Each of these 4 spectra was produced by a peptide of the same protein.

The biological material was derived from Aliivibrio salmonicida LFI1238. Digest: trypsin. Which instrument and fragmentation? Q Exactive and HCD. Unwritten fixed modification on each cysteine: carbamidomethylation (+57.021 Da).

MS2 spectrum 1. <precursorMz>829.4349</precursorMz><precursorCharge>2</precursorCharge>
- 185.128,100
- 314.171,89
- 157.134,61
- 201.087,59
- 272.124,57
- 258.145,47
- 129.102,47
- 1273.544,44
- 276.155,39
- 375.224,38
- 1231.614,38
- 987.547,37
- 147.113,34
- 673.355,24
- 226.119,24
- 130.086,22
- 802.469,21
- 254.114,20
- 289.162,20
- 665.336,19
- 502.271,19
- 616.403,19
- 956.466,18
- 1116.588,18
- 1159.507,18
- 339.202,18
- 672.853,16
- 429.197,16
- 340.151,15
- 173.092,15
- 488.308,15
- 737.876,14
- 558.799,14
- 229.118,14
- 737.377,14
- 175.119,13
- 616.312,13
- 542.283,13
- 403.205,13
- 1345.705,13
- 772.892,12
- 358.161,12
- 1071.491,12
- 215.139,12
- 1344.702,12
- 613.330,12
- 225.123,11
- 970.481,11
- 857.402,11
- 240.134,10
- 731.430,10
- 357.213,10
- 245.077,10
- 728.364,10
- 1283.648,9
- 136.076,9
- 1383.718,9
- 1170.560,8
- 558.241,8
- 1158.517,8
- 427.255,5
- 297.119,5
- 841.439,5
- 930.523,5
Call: IAELDEGQADKIVEK
Reliability: near certain
Other candidates: none
Assignments: {"129.102": "y1-H2O", "130.086": "y1-NH3", "147.113": "y1", "157.134": "a2", "173.092": "AE-CO internal", "185.128": "b2", "201.087": "AE internal", "229.118": "LD internal", "245.077": "DE internal", "258.145": "y2-H2O", "276.155": "y2", "314.171": "b3", "340.151": "ELD-H2O internal", "357.213": "y3-H2O", "358.161": "ELD internal", "375.224": "y3", "427.255": "b4", "429.197": "AELD internal", "488.308": "y4", "542.283": "b5", "558.799": "y10++", "616.312": "y11++", "616.403": "y5", "672.853": "y12++", "673.355": "y12++ iso1", "728.364": "y13-H2O++", "731.430": "y6", "737.377": "y13++", "737.876": "y13++ iso1", "772.892": "y14++", "802.469": "y7", "930.523": "y8", "987.547": "y9", "1116.588": "y10", "1170.560": "b11", "1231.614": "y11", "1283.648": "b12", "1344.702": "y12", "1345.705": "y12 iso1"}

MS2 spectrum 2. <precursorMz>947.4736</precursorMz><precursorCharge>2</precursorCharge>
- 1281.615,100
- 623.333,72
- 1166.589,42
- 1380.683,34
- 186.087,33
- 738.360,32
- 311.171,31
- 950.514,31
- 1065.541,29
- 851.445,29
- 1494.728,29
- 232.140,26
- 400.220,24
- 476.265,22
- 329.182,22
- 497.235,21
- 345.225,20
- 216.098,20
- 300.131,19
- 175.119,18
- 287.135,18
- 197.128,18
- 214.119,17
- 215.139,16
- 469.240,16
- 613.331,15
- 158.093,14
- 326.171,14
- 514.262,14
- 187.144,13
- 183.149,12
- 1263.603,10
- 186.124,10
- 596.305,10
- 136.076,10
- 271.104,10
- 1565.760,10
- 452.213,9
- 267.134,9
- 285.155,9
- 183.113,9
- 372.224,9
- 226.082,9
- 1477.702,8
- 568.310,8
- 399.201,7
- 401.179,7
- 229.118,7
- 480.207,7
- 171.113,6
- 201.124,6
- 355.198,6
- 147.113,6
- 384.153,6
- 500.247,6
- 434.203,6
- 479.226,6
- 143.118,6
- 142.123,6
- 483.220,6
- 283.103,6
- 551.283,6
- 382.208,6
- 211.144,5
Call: LTNANVDTDVIDFMLGR
Reliability: near certain
Other candidates: none
Assignments: {"143.118": "LG-CO internal", "158.093": "y1-NH3", "171.113": "LG internal", "175.119": "y1", "186.087": "NA internal", "186.124": "NV-CO internal", "187.144": "a2", "197.128": "b2-H2O", "201.124": "ID-CO internal", "214.119": "NV internal", "215.139": "b2", "216.098": "TN internal", "229.118": "ID internal", "232.140": "y2", "285.155": "ANV internal", "287.135": "TNA internal", "300.131": "NAN internal", "311.171": "b3-H2O", "329.182": "b3", "345.225": "y3", "372.224": "a4", "382.208": "b4-H2O", "399.201": "NANV internal", "400.220": "b4", "401.179": "TNAN internal", "476.265": "y4", "497.235": "b5-NH3", "514.262": "b5", "596.305": "b6-NH3", "613.331": "b6", "623.333": "y5", "738.360": "y6", "851.445": "y7", "950.514": "y8", "1065.541": "y9", "1166.589": "y10", "1263.603": "y11-H2O", "1281.615": "y11", "1380.683": "y12", "1477.702": "y13-NH3", "1494.728": "y13", "1565.760": "y14"}

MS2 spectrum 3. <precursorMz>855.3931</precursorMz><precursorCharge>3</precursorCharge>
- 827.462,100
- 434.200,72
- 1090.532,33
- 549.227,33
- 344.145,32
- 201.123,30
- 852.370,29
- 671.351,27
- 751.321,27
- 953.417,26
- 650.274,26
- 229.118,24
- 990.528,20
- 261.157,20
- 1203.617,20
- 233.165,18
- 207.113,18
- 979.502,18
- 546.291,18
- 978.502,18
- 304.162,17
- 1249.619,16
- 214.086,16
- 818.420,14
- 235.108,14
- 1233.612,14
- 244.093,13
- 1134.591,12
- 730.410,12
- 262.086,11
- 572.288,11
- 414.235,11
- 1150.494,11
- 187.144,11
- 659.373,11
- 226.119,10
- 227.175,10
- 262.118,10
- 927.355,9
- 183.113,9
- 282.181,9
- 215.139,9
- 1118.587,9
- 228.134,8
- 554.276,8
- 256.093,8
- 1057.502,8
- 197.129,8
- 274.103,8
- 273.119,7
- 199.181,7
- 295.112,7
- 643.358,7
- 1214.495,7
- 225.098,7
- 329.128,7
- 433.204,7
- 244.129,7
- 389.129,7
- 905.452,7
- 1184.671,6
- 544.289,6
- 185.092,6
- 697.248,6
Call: FM[+15.9949]GESEFTIDSADQYPAILEER
Reliability: very likely
Other candidates: none
Assignments: {"256.093": "GES-H2O internal", "274.103": "GES internal", "282.181": "PAI internal", "295.112": "b2", "304.162": "y2", "389.129": "DSAD internal", "414.235": "y7++", "433.204": "y3", "546.291": "y4", "659.373": "y5", "697.248": "b6", "730.410": "y6", "827.462": "y7", "927.355": "b8-H2O", "990.528": "y8", "1118.587": "y9", "1233.612": "y10"}

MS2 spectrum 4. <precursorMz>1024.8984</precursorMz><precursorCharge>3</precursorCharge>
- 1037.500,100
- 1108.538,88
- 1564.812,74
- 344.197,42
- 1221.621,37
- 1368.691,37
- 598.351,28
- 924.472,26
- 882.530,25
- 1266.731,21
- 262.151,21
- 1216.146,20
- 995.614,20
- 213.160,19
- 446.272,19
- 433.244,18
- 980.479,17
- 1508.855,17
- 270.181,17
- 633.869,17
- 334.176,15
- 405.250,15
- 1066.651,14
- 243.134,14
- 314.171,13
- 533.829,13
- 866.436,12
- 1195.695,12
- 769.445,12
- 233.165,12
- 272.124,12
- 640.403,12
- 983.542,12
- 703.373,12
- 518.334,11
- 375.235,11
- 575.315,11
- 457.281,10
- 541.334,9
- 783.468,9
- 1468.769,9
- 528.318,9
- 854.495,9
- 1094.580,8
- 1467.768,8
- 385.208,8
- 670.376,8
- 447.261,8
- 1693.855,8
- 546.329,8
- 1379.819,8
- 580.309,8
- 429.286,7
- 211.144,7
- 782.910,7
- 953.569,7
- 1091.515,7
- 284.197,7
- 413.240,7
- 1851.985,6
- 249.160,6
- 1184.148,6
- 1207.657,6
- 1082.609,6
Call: VLAEKVEILAEALEPVFIAGNYQEALSR
Reliability: very likely
Other candidates: none
Assignments: {"213.160": "b2", "243.134": "EI internal", "262.151": "y2", "272.124": "AEA internal", "284.197": "b3", "314.171": "LAE internal", "344.197": "PVF internal", "375.235": "y3", "385.208": "LAEA internal", "413.240": "b4", "446.272": "y4", "457.281": "PVFI internal", "528.318": "PVFIA internal", "533.829": "b10++", "541.334": "b5", "575.315": "y5", "598.351": "b11++", "633.869": "b12++", "640.403": "b6", "703.373": "y6", "769.445": "b7", "782.910": "y14++", "866.436": "y7", "882.530": "b8", "980.479": "y8", "995.614": "b9", "1037.500": "y9", "1066.651": "b10", "1091.515": "y10-NH3", "1108.538": "y10", "1195.695": "b11", "1221.621": "y11", "1266.731": "b12", "1368.691": "y12", "1379.819": "b13", "1467.768": "y13", "1468.769": "y13 iso1", "1508.855": "b14", "1564.812": "y14", "1693.855": "y15"}

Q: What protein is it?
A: Glycine--tRNA ligase beta subunit (glyS, B6EGT3).

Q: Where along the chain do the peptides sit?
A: IAELDEGQADKIVEK (57-71), FMGESEFTIDSADQYPAILEER (190-211), LTNANVDTDVIDFMLGR (513-529), VLAEKVEILAEALEPVFIAGNYQEALSR (611-638).

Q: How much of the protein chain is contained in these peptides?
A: 82 out of 688 residues (12%).